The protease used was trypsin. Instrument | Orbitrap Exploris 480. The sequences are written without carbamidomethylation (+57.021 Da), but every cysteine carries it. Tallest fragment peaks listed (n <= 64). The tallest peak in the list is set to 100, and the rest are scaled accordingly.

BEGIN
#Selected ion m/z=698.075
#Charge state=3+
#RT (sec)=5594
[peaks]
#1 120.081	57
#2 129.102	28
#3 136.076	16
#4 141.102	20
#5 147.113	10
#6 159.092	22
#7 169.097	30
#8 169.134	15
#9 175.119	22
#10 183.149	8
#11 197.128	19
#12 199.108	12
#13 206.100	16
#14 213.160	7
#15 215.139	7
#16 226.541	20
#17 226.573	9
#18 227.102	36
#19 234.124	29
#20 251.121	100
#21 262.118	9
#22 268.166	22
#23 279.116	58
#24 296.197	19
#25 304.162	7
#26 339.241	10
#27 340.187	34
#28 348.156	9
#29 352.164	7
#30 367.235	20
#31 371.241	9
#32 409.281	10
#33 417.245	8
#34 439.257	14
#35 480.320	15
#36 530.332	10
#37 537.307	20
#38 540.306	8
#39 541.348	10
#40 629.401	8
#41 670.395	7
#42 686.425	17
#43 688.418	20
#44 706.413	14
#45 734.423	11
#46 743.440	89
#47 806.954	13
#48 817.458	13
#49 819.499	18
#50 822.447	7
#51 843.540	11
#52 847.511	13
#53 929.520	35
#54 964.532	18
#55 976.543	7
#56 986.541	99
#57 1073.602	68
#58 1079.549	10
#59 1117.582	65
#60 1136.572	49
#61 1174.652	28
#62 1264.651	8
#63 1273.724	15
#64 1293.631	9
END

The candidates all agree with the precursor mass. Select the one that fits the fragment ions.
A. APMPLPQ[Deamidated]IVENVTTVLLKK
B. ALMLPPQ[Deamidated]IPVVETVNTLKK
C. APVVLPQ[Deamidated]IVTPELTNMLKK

C fits best.

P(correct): 95%
Fragment annotation: 147.113 y1, 734.423 y6, 847.511 y7, 976.543 y8, 1073.602 y9, 537.307 y9²⁺, 1174.652 y10, 1273.724 y11, 806.954 y14²⁺, 169.097 b2, 268.166 b3, 367.235 b4, 480.320 b5, 706.413 b7, 819.499 b8, 129.102 y1-H2O, 141.102 a2, 339.241 a4, 296.197 internal-PVV, 340.187 internal-LPQ[Deamidated], 409.281 internal-PVVL, 439.257 internal-VLPQ[Deamidated], 540.306 internal-PQ[Deamidated]IVT